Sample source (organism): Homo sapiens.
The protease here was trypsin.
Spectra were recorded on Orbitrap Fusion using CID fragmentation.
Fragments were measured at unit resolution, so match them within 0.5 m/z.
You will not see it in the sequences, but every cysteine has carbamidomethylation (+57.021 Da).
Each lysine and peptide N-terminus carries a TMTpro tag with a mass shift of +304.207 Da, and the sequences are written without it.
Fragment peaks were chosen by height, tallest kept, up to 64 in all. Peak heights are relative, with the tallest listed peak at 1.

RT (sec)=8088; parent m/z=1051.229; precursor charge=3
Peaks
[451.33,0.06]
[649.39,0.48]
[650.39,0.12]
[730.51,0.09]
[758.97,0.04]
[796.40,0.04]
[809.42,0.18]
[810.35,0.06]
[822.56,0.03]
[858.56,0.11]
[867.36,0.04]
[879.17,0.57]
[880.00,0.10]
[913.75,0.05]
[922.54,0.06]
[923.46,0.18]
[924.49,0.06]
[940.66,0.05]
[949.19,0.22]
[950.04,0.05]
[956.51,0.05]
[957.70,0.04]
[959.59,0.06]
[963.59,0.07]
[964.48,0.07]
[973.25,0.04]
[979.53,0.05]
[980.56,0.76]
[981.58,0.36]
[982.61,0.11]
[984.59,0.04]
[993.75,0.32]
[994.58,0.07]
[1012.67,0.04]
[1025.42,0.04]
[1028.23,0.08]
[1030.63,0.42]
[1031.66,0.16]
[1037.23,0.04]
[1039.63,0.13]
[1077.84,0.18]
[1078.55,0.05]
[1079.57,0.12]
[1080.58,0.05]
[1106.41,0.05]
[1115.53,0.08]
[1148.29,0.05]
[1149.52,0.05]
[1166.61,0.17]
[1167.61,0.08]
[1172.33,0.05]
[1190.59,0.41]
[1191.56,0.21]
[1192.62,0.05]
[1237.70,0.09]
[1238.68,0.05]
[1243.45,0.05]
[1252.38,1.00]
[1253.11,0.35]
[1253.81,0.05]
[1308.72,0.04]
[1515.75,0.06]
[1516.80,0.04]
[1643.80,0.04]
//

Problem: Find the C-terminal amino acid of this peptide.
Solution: Lysine (K)

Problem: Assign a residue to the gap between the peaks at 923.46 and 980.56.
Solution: The interval measures 57.10 and matches glycine (G), residue mass 57.02.

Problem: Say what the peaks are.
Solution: 451.33: y1 | 649.39: y3 | 809.42: y4 | 923.46: y5 | 980.56: y6 | 1079.57: y7 | 1166.61: y8 | 1237.70: y9 | 1308.72: y10 | 730.51: b4 | 858.56: b5 | 959.59: b6 | 1030.63: b7 | 1190.59: b8 | 1515.75: b11 | 1643.80: b12 | 822.56: b12^2 | 879.17: b13^2 | 922.54: b14^2 | 993.75: b16^2 | 1037.23: b17^2 | 1172.33: b20^2 | 1252.38: b21^2 | 1012.67: b7-H2O | 949.19: b15-H2O^2 | 984.59: b16-H2O^2 | 1028.23: b17-H2O^2 | 1077.84: b18-H2O^2 | 650.39: y3 M+1 | 810.35: y4 M+1 | 924.49: y5 M+1 | 1031.66: b7 M+1 | 1080.58: y7 M+1 | 1167.61: y8 M+1 | 1191.56: b8 M+1 | 1238.68: y9 M+1 | 1516.80: b11 M+1

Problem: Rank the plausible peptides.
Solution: IQALQTACPDLQLSAASVGNCPTK, 0.99